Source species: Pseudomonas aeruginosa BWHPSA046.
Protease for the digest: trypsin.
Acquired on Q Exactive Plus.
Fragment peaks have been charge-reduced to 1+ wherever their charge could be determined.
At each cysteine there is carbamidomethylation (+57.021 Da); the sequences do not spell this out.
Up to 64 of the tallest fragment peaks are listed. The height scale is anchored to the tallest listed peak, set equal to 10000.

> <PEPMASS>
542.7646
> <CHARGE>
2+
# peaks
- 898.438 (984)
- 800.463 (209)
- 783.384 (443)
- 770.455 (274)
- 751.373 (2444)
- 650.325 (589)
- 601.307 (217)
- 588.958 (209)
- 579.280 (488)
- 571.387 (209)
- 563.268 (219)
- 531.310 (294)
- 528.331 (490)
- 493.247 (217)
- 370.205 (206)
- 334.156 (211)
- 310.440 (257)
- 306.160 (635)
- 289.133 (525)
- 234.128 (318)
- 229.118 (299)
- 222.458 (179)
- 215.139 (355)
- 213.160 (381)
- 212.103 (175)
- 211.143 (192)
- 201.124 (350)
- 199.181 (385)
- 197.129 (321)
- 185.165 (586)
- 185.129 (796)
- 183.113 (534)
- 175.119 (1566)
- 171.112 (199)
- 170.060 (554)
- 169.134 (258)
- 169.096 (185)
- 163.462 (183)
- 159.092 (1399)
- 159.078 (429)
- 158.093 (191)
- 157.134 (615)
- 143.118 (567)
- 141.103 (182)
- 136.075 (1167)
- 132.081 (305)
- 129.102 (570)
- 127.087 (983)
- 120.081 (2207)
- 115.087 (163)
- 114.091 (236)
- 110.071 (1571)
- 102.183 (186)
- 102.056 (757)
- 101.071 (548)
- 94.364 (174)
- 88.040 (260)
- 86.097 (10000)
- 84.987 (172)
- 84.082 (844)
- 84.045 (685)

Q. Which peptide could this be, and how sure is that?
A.
* WFTAGFAER	0.99

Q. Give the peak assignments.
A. 84.05 immonium E-18, 102.06 immonium E, 120.08 immonium F, 158.09 y1-17, 159.09 immonium W, 175.12 y1, 306.16 a2, 334.16 b2, 563.27 b5, 579.28 y5, 650.33 y6, 751.37 y7, 898.44 y8

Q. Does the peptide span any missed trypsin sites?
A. No, none.

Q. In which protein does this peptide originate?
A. 4-carboxymuconolactone decarboxylase (ALP65_03503, A0A3M5DID6), residues 156 to 164; number of other genes with the same peptide: 2.

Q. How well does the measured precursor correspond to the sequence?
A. The calculated m/z equals 542.7642; accordingly, the error equals +0.8 ppm.